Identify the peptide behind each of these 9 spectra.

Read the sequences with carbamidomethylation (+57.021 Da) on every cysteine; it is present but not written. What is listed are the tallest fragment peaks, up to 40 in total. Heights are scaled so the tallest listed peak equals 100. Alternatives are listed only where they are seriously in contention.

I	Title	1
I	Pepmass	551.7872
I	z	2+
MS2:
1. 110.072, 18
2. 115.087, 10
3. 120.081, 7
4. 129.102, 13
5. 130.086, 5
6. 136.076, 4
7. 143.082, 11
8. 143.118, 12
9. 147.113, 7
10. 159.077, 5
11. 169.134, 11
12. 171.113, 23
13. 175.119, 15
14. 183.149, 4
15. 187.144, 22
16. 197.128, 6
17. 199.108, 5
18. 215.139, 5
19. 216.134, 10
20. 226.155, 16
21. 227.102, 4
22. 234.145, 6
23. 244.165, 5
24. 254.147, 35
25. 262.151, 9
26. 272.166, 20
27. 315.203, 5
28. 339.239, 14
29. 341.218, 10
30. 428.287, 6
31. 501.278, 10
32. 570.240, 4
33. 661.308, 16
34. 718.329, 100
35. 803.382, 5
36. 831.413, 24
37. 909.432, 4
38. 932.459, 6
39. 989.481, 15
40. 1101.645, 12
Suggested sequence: LGTIGCTQPR
Match confidence: almost certain, 99%
Error: -0.2 ppm | Measured neutral mass: 1101.560 Da
Fragment matches: 718.329 [y6], 254.147 [b3-H2O], 171.113 [b2], 187.144 [internal-TI-CO], 661.308 [y5], 175.119 [y1], 989.481 [y9], 143.118 [a2], 501.278 [y4], 932.459 [y8], 197.128 [internal-TI-H2O], 159.077 [internal-GT], 244.165 [a3], 215.139 [internal-TI]

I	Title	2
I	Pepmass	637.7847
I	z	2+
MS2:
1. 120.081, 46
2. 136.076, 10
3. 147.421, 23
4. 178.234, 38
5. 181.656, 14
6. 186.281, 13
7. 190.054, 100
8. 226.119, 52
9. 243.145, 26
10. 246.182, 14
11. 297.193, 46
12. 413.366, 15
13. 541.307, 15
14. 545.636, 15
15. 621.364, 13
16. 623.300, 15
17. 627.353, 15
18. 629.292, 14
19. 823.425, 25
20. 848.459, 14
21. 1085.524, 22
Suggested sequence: [+42.0106]-M[+15.9949]FDSIFDDVK
Match confidence: highly likely, 90%
Error: +0.9 ppm | Measured neutral mass: 1273.555 Da
Fragment matches: 190.054 [b1], 120.081 [imm F], 823.425 [y7], 1085.524 [y9], 623.300 [y5], 246.182 [y2]

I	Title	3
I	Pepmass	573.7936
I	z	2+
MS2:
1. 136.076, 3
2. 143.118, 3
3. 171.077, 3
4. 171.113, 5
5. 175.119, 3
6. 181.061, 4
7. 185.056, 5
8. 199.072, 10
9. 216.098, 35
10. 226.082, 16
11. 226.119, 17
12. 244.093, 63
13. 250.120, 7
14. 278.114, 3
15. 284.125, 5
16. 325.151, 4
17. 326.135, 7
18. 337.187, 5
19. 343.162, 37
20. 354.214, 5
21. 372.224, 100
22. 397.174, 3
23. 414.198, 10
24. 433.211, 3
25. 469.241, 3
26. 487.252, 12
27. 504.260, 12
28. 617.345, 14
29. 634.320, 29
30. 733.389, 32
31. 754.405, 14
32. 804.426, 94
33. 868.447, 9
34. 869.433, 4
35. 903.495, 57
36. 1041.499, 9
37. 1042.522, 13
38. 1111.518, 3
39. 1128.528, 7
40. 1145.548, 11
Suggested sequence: NEVAVFDPQK
Match confidence: almost certain, 99%
Error: +0.8 ppm | Measured neutral mass: 1145.573 Da
Fragment matches: 372.224 [y3], 804.426 [y7], 244.093 [b2], 903.495 [y8], 343.162 [b3], 216.098 [a2], 733.389 [y6], 634.320 [y5], 226.119 [internal-PQ], 226.082 [b2-H2O], 487.252 [y4], 414.198 [b4], 326.135 [b3-NH3], 171.113 [internal-VA], 354.214 [y3-H2O], 325.151 [b3-H2O], 433.211 [internal-AVFD], 143.118 [internal-VA-CO], 469.241 [y4-H2O], 397.174 [b4-NH3]

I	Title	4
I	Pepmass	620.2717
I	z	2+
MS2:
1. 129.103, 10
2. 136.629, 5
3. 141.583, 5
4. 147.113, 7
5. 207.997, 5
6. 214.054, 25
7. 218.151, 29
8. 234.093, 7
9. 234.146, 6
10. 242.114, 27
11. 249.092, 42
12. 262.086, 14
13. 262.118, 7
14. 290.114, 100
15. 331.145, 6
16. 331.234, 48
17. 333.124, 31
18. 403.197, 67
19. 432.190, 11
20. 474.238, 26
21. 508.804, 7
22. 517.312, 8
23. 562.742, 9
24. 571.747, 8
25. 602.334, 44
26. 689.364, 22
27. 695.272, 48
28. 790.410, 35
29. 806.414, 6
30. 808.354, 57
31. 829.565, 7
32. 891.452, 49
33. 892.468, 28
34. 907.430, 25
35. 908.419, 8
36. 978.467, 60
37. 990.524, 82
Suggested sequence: TCAVLGCEDSK
Match confidence: almost certain, 99%
Error: +1.4 ppm | Measured neutral mass: 1238.529 Da
Fragment matches: 978.467 [y9], 808.354 [y7], 695.272 [y6], 333.124 [b3], 907.430 [y8], 262.086 [b2], 432.190 [b4], 129.103 [y1-H2O], 234.093 [a2], 147.113 [y1], 331.145 [internal-CAV], 234.146 [y2]

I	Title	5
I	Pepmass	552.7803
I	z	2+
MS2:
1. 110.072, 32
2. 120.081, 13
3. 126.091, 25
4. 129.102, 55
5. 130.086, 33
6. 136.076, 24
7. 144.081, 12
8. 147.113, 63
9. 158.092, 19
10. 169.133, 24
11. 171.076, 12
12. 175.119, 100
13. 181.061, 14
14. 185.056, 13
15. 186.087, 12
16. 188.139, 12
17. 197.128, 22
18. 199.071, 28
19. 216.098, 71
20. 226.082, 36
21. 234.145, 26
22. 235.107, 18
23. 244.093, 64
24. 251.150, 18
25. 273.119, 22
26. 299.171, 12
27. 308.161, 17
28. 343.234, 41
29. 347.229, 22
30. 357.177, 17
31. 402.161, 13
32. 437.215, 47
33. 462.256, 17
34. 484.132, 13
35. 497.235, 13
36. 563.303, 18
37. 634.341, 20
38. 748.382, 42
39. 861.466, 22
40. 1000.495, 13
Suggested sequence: NEINATDLSK
Match confidence: almost certain, 99%
Error: +0.2 ppm | Measured neutral mass: 1103.546 Da
Fragment matches: 216.098 [a2], 244.093 [b2], 147.113 [y1], 129.102 [y1-H2O], 748.382 [y7], 226.082 [b2-H2O], 130.086 [y1-NH3], 234.145 [y2], 347.229 [y3], 861.466 [y8], 634.341 [y6], 158.092 [internal-NA-CO], 563.303 [y5], 462.256 [y4], 357.177 [b3], 402.161 [internal-NATD], 299.171 [internal-INA], 186.087 [internal-NA]

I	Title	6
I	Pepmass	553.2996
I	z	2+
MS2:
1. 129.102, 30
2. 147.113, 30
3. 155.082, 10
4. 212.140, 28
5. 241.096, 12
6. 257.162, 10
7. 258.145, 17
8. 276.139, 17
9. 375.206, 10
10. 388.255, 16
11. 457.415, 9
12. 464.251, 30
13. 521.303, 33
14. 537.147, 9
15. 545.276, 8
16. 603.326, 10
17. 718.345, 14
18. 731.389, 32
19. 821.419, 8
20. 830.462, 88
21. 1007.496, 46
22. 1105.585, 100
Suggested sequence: M[+15.9949]KVDLDIQK
Match confidence: almost certain, 99%
Error: -0.2 ppm | Measured neutral mass: 1104.585 Da
Fragment matches: 1105.585 [parent], 830.462 [y7], 521.303 [parent-CH4SO(2+)], 731.389 [y6], 129.102 [y1-H2O], 147.113 [y1], 212.140 [b2-CH4SO], 258.145 [y2-NH3], 276.139 [b2], 388.255 [y3], 718.345 [b6], 375.206 [b3], 257.162 [y2-H2O]

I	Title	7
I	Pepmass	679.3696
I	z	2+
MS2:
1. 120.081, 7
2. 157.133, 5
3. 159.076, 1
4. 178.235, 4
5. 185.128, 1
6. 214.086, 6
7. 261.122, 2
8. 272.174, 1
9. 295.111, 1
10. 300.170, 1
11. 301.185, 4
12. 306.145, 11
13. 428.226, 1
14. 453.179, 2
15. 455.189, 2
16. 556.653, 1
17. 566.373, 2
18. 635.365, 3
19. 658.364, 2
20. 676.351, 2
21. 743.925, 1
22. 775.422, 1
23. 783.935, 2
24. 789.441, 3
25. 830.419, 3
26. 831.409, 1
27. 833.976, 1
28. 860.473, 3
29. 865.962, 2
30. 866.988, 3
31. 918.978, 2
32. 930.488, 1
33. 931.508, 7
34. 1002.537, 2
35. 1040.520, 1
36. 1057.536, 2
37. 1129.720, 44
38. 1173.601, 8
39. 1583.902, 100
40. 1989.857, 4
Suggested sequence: AIGNAAAILTDAEK
Match confidence: highly likely, 90%
Error: -0.2 ppm | Measured neutral mass: 1356.725 Da
Fragment matches: 1173.601 [y12], 931.508 [y9], 157.133 [a2], 860.473 [y8], 789.441 [y7], 676.351 [y6], 1002.537 [y10], 185.128 [b2]

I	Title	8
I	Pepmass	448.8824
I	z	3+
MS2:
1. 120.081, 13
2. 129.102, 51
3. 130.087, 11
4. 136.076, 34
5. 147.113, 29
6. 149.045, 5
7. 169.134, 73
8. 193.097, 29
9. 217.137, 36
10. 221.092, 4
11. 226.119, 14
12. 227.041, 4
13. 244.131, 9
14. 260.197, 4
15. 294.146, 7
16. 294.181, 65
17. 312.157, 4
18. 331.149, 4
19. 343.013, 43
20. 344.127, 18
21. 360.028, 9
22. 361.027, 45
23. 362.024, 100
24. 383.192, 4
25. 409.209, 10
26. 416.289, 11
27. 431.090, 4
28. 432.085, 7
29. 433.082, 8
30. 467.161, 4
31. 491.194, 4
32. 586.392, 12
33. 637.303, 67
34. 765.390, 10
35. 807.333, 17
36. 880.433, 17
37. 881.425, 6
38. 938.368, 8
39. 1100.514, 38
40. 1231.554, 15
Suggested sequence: LMGYDKPMDFK
Match confidence: almost certain, 99%
Error: -0.0 ppm | Measured neutral mass: 1343.625 Da
Fragment matches: 637.303 [y5], 294.181 [y2], 129.102 [y1-H2O], 1100.514 [y9], 217.137 [a2], 136.076 [imm Y], 193.097 [internal-GY-CO], 147.113 [y1], 344.127 [internal-PMD], 880.433 [y7], 1231.554 [y10], 120.081 [imm F], 130.087 [y1-NH3], 409.209 [y3], 765.390 [y6], 244.131 [internal-DK], 491.194 [internal-PMDF], 467.161 [internal-MGYD], 221.092 [internal-GY]

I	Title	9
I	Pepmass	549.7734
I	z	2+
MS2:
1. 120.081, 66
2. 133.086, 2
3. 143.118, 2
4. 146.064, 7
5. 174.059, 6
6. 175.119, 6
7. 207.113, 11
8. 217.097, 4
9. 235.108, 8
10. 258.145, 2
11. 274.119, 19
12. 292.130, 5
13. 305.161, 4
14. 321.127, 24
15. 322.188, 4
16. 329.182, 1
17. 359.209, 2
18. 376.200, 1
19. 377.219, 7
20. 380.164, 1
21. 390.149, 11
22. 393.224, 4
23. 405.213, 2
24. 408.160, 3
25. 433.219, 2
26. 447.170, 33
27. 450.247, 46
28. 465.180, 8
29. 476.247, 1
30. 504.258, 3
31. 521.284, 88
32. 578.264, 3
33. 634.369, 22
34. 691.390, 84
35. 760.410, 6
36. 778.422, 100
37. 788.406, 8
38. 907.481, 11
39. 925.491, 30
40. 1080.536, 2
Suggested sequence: [+42.0106]-MFSGIAGAFR
Match confidence: almost certain, 99%
Error: -0.5 ppm | Measured neutral mass: 1097.532 Da
Fragment matches: 778.422 [y8], 521.284 [y5], 691.390 [y7], 120.081 [imm F], 450.247 [y4], 447.170 [b4-H2O], 925.491 [y9], 321.127 [b2], 634.369 [y6], 274.119 [internal-FSG-H2O], 907.481 [y9-H2O], 390.149 [b3-H2O], 207.113 [internal-FS-CO], 465.180 [b4], 235.108 [internal-FS], 146.064 [a1], 175.119 [y1], 174.059 [b1], 760.410 [y8-H2O], 292.130 [internal-FSG], 305.161 [y2-NH3], 322.188 [y2], 393.224 [y3], 217.097 [internal-FS-H2O], 578.264 [b5], 408.160 [b3], 504.258 [y5-NH3], 258.145 [internal-SGI], 433.219 [y4-NH3], 405.213 [internal-FSGI], 380.164 [a3], 376.200 [y3-NH3], 329.182 [internal-SGIA]

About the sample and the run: Organisms in this study: Spodoptera frugiperda and Trichoplusia ni. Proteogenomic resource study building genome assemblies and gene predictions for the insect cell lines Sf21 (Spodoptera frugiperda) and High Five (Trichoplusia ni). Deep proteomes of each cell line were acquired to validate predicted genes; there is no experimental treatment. Digest: trypsin. Processing: isotope clusters collapsed and converted to charge 1; other peaks left as measured.